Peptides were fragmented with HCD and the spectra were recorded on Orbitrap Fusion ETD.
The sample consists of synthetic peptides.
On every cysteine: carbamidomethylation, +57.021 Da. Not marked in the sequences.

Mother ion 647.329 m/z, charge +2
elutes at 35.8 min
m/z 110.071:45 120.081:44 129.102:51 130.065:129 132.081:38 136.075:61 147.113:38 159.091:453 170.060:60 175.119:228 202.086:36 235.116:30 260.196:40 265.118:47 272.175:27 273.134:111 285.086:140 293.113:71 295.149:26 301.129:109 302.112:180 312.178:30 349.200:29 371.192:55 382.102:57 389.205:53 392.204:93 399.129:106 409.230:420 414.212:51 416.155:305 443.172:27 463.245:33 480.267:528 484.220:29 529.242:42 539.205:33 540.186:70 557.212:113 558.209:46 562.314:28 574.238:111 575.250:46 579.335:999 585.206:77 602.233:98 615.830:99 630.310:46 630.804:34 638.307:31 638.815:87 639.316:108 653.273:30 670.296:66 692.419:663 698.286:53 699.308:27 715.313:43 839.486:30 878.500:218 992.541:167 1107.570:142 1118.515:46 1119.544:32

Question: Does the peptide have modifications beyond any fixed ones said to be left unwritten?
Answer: Negative.

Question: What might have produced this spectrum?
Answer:
1. WDNWIVAPHR (confidence 99%)

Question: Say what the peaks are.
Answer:
- 175.119: y1
- 312.178: y2
- 409.230: y3
- 480.267: y4
- 579.335: y5
- 692.419: y6
- 878.500: y7
- 992.541: y8
- 1107.570: y9
- 302.112: b2
- 416.155: b3
- 602.233: b4
- 715.313: b5
- 1119.544: b9
- 295.149: y2-NH3
- 392.204: y3-NH3
- 463.245: y4-NH3
- 562.314: y5-NH3
- 399.129: b3-NH3
- 585.206: b4-NH3
- 698.286: b5-NH3
- 574.238: a4
- 638.815: p-NH3++
- 235.116: int(PH)
- 273.134: int(NW-CO)
- 301.129: int(NW)
- 414.212: int(NWI)
- 529.242: int(DNWI)
- 110.071: imm. H
- 159.091: imm. W
- 575.250: a4 isotope
- 639.316: p-NH3++ isotope